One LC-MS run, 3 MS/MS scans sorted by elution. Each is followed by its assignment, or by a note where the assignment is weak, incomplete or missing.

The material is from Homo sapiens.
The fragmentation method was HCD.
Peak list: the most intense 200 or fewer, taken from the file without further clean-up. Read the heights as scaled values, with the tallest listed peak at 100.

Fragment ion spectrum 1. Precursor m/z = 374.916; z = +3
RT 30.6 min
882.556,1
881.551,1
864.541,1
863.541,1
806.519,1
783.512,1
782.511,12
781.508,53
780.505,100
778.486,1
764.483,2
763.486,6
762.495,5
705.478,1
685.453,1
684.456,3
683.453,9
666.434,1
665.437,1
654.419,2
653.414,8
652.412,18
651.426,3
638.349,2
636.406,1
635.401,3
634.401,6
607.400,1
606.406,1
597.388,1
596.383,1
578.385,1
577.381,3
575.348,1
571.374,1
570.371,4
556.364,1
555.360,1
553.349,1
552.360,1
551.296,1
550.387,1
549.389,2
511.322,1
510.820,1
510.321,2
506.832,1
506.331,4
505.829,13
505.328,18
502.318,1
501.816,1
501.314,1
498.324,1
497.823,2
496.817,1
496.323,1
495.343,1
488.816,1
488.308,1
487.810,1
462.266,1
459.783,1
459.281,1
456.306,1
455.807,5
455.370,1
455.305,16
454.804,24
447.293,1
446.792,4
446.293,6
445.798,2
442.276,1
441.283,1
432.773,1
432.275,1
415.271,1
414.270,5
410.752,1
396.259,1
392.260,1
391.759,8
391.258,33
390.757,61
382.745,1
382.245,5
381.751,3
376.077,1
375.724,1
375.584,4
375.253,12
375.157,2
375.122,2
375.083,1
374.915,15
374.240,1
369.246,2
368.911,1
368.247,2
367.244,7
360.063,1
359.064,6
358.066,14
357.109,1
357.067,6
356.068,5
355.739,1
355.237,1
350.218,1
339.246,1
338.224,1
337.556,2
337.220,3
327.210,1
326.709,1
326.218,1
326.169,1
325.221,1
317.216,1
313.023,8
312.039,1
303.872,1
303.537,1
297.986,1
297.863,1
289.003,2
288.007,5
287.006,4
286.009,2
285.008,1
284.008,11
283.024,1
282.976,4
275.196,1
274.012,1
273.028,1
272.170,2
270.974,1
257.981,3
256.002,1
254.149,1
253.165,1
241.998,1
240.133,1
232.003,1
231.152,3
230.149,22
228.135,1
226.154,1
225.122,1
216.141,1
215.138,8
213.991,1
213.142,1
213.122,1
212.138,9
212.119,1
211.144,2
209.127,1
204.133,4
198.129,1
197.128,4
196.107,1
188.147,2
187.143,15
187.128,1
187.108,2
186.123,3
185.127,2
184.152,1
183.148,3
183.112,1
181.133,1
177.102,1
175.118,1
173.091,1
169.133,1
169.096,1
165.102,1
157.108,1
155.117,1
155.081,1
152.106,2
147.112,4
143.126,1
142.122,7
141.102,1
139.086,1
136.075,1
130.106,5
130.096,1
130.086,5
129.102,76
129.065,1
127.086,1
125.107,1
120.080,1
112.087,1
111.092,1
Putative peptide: ITKPLRPLGK
Match probability: 99%
Molecular formula: C52H95N15O12
Peak assignments: Imm-R-NH3 at 112.09, y1-H2O at 129.10, y1-NH3 at 130.09, y1-H2O M+1 at 130.11, y1 at 147.11, int(PL-CO) at 183.15, int(PL-CO) M+1 at 184.15, y2-H2O at 186.12, y2-NH3 at 187.11, y2-H2O M+1 at 187.13, a2 at 187.14, a2 M+1 at 188.15, b2-H2O at 197.13, b2-H2O M+1 at 198.13, y2 at 204.13, int(PL) at 211.14, int(TK-H2O) at 212.14, int(TK-H2O) M+1 at 213.14, b2 at 215.14, b2 M+1 at 216.14, int(KP) at 226.15, int(TK) at 230.15, int(TK) M+1 at 231.15, y8^3 at 303.54, y8^3 M+1 at 303.87, y3 at 317.22, b3-H2O at 325.22, y9^3 at 337.22, y9^3 M+1 at 337.56, b6^2 at 355.24, b6^2 M+1 at 355.74, int(PLR) at 367.24, int(PLR) M+1 at 368.25, precursor-H2O^3 at 368.91, precursor^3 at 374.92, y7-NH3^2 at 382.25, y7-NH3^2 M+1 at 382.75, y7^2 at 390.76, y7^2 M+1 at 391.26, y7^2 M+2 at 391.76, y7^2 M+3 at 392.26, y4-H2O at 396.26, y4 at 414.27, y4 M+1 at 415.27, y8-NH3^2 at 446.29, y8-NH3^2 M+1 at 446.79, y8-NH3^2 M+2 at 447.29, y8^2 at 454.80, y8^2 M+1 at 455.31, y8^2 M+2 at 455.81, y8^2 M+3 at 456.31, y9-H2O^2 at 496.32, y9-NH3^2 at 496.82, y9^2 at 505.33, y9^2 M+1 at 505.83, y9^2 M+2 at 506.33, y9^2 M+3 at 506.83, y5-NH3 at 553.35, y5 at 570.37, y5 M+1 at 571.37, int(PLRPL) at 577.38, int(PLRPL) M+1 at 578.39, int(PLRPLG) at 634.40, int(PLRPLG) M+1 at 635.40, int(PLRPLG) M+2 at 636.41, y6 at 683.45, y6 M+1 at 684.46, y7-NH3 at 763.49, y7-NH3 M+1 at 764.48, y7 at 780.51, y7 M+1 at 781.51, y7 M+2 at 782.51, y7 M+3 at 783.51, b7 at 806.52

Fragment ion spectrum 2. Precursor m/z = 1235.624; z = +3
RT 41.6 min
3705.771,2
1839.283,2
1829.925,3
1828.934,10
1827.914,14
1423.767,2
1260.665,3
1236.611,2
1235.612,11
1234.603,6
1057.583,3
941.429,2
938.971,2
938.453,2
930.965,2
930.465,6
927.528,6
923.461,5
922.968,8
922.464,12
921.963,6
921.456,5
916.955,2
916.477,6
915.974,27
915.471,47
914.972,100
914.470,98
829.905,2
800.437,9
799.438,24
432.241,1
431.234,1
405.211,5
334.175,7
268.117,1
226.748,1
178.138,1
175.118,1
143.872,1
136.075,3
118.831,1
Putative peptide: (ac)-IVDSFDDMNLSESLLRGIYAYGFEKPSAIQQR
Match probability: 60%
Not ruled out: none of these 40%
Peak assignments: Imm-Y at 136.08, y1 at 175.12, int(GIY) at 334.18, int(FEK) at 405.21, y3 at 431.23, y7 at 799.44, y7 M+1 at 800.44, y16^2 at 914.47, y16^2 M+1 at 914.97, y16^2 M+2 at 915.47, y16^2 M+3 at 915.97, y8 at 927.53, precursor^3 at 1235.61, y11 at 1260.67, y16 at 1827.91

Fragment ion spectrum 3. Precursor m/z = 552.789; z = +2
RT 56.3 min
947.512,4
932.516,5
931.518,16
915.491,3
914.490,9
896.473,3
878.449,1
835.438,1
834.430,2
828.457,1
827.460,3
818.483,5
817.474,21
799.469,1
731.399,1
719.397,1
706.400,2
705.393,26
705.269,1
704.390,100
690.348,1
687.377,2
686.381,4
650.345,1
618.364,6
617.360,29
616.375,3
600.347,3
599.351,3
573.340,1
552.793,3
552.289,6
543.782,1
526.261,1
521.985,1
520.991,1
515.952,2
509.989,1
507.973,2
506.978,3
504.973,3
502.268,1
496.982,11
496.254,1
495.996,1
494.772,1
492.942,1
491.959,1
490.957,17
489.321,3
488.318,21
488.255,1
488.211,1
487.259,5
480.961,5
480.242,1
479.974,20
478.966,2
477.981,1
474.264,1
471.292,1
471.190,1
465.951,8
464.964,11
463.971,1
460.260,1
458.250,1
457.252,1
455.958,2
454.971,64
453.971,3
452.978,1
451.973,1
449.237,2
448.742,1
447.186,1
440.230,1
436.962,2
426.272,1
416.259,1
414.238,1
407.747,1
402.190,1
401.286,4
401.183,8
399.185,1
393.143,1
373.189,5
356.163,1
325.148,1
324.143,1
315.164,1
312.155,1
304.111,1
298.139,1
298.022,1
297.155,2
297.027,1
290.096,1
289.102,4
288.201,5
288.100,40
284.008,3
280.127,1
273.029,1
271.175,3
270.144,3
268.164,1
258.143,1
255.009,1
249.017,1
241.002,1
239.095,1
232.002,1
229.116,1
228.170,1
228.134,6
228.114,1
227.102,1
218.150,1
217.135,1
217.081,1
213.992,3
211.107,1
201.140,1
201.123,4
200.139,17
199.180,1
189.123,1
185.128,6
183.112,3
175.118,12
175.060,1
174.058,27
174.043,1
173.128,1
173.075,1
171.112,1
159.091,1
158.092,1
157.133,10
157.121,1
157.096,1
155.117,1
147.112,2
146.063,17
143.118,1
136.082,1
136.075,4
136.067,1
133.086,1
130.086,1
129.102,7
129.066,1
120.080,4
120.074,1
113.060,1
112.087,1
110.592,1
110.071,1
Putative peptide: (ac)-MNLSESLLR
Match probability: 99%
Molecular formula: C46H81N13O16S
Peak assignments: Imm-R-NH3 at 112.09, a1 at 146.06, y1-NH3 at 158.09, int(LS-CO) at 173.13, b1 at 174.06, b1 M+1 at 175.06, y1 at 175.12, int(LS-H2O) at 183.11, int(NL-CO) at 200.14, int(LS) at 201.12, int(NL-CO) M+1 at 201.14, int(SE) at 217.08, int(NL) at 228.13, y2-NH3 at 271.18, b2 at 288.10, y2 at 288.20, b2 M+1 at 289.10, int(NLS-H2O) at 297.16, int(SES) at 304.11, int(NLS) at 315.16, a3 at 373.19, b3 at 401.18, y3 at 401.29, b3 M+1 at 402.19, y8-H2O^2 at 457.25, b4-NH3 at 471.19, y4-NH3 at 471.29, b4 at 488.21, y4 at 488.32, y4 M+1 at 489.32, precursor-H2O^2 at 543.78, y5-H2O at 599.35, y5 at 617.36, y5 M+1 at 618.36, y6-H2O at 686.38, y6 at 704.39, y6 M+1 at 705.39, y6 M+2 at 706.40, y7-H2O at 799.47, y7 at 817.47, y7 M+1 at 818.48, y8-NH3 at 914.49, y8-NH3 M+1 at 915.49, y8 at 931.52, y8 M+1 at 932.52